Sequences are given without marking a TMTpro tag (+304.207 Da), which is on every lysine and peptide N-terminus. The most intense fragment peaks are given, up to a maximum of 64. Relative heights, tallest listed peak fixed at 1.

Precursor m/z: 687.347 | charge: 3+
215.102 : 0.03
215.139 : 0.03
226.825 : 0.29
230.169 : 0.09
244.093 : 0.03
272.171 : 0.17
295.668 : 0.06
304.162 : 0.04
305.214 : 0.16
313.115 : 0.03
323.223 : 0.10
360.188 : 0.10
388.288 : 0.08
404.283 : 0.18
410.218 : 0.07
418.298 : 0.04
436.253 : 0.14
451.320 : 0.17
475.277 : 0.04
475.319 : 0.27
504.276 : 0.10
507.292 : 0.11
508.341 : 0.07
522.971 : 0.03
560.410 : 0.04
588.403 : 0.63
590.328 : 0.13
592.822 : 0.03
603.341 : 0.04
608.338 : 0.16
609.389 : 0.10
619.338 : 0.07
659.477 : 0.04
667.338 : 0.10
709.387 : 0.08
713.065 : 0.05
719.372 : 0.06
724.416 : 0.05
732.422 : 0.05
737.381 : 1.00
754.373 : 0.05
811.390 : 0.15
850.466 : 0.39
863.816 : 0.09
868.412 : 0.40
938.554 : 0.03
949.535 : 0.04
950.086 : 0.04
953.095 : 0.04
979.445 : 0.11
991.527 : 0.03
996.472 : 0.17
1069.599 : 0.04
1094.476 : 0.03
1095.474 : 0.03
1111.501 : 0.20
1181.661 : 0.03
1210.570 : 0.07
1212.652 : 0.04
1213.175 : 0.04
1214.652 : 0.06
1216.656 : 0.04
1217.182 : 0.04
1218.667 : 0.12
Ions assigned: {"y_2+": 304.162, "y_4+": 504.276, "y_5+": 667.338, "y_6+": 754.373, "y_7+": 811.390, "y_8+": 868.412, "y_9+": 996.472, "y_10+": 1111.501, "y_11+": 1210.570, "b_1+": 436.253, "b_2+": 507.292, "b_3+": 608.338, "b_4+": 737.381, "b_5+": 850.466, "b_6+": 949.535, "y_9-NH3+": 979.445, "y_10-NH3+": 1094.476, "b_3-H2O+": 590.328, "b_4-H2O+": 719.372, "a_4+": 709.387, "int(VD)": 215.102, "int(DQ)": 244.093, "cleaved tag": 305.214, "y_10-NH3+ iso1": 1095.474}
Rank 1: MATEIVDQGGSYSLER
Confidence: firm, 99%
Alternatives: -
Modifications: only the fixed ones; Elemental formula: C81[13C]7H143N21[15N]2O31S; Calculated monoisotopic mass: 2059.0217 Da; Matched intensity: 52%; Bond coverage: 13 of 15; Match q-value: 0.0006; Protein: DNA mismatch repair protein MutL (mutL, Q6MMR0); Residues: 546-561; Taxon: Bdellovibrio bacteriovorus; Order not shown by the fragments: S13-L14, E15-R16

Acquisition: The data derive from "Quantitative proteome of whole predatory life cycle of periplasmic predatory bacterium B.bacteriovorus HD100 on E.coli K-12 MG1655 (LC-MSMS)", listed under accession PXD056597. Taxonomy: Bdellovibrio bacteriovorus HD100. Recorded for this sample: strain: HD100 and K-12 MG1655; material: cell pellet; genotype: wild type; medium: Ca/HEPES buffer. The protein sample was treated with trypsin for digestion. The instrument in this experiment was Orbitrap Fusion Lumos.